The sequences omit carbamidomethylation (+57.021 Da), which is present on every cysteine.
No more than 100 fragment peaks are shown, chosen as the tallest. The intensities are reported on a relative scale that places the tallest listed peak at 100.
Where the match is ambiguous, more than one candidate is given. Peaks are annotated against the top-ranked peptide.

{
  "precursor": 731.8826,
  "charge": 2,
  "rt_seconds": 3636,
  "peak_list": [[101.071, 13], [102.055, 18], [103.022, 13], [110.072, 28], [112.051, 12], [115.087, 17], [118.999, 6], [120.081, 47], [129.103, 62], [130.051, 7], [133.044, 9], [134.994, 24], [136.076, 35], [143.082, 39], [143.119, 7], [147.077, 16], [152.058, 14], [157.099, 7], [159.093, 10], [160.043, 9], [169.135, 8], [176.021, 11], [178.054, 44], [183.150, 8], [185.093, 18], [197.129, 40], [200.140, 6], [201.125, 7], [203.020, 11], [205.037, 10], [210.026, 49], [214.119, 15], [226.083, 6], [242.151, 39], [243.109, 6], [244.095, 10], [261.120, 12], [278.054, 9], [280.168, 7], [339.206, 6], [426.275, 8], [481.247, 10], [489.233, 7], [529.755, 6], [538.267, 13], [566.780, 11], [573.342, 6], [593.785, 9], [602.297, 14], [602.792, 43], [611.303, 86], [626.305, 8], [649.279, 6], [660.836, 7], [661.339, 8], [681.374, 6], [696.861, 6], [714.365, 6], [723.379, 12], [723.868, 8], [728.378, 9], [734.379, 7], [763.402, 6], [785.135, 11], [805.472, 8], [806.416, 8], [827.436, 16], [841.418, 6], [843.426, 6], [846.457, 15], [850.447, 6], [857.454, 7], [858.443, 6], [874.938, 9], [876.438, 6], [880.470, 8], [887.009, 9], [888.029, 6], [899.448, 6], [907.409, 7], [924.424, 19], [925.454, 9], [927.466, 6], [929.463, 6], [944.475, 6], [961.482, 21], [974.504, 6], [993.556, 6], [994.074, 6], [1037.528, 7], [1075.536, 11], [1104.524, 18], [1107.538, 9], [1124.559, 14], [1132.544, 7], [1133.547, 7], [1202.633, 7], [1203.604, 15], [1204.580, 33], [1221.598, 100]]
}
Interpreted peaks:
m/z 147.077: y2
m/z 261.120: y3
m/z 489.233: y5
m/z 924.424: y8
m/z 1037.528: y9
m/z 1124.559: y10
m/z 1221.598: y11
m/z 611.303: y11²⁺
m/z 660.836: y12²⁺
m/z 143.082: b2
m/z 242.151: b3
m/z 339.206: b4
m/z 974.504: b9
m/z 1202.633: b11
m/z 243.109: y3-H2O
m/z 244.095: y3-NH3
m/z 907.409: y8-NH3
m/z 1203.604: y11-H2O
m/z 1204.580: y11-NH3
m/z 602.297: y11-H2O²⁺
m/z 602.792: y11-NH3²⁺
m/z 115.087: a2
m/z 426.275: internal-PSIK
m/z 573.342: internal-PSIKF
m/z 120.081: immonium F
m/z 133.044: immonium C(cam)
m/z 661.339: y12²⁺ M+1
Peptide call: AAVPSIKFCLDNGA
How sure: 99%
Modifications: only the fixed ones
Molecular formula: C64H103N17O20S
Theoretical neutral mass: 1461.7286 Da
Bond coverage: 8 of 13
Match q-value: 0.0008
Source protein: Phosphoglycerate kinase 1 (PGK1, P00558)
Taxon: Homo sapiens
Peptide ends: one end was not made by the enzyme

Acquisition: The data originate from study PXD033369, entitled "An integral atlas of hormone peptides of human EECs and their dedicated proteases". Sample: Homo sapiens. Recorded for this sample: genotype: PCSK1 knockout. Digest: trypsin. Instrument = Orbitrap Exploris 480.